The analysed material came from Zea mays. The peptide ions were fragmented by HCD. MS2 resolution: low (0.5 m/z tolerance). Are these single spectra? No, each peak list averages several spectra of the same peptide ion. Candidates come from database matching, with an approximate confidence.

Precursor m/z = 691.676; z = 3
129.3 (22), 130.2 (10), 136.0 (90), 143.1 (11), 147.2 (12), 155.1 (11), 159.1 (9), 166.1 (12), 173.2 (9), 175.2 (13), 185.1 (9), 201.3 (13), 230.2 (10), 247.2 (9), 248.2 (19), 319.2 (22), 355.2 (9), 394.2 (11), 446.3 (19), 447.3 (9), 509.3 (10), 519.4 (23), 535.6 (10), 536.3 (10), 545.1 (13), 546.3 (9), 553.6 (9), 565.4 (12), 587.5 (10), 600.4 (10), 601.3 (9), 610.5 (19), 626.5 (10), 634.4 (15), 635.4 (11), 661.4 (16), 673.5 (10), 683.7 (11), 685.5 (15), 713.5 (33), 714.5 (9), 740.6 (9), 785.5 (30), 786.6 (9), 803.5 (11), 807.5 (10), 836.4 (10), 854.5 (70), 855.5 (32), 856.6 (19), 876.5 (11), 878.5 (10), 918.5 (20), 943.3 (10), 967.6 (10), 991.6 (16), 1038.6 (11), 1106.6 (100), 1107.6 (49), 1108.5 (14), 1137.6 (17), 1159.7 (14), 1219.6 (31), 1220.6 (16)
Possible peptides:
  STTRPGIYDDLYGDSIATK 99%
Chemical formula: C90H141N23O33 | Monoisotopic mass: 2072.0062 Da | Cleavages seen: 13 of 18 | Residues the ladder does not order: S1-T2, T3-R4, P5-G6, Y12-G13, S15-I16
Fragment matches: 1106.6 (b10); 136.0 (immonium Y); 854.5 (y8); 1107.6 (b10 isotope); 713.5 (b7); 855.5 (y8 isotope); 1219.6 (b11); 519.4 (y5); 319.2 (y3); 248.2 (y2); 446.3 (b4); 610.5 (b11++); 1220.6 (b11 isotope); 991.6 (b9); 634.4 (y6); 685.5 (a7); 147.2 (y1); 876.5 (b8); 943.3 (y17++); 967.6 (y9); 600.4 (b6); 230.2 (y2-H2O); 836.4 (y8-H2O); 714.5 (b7 isotope)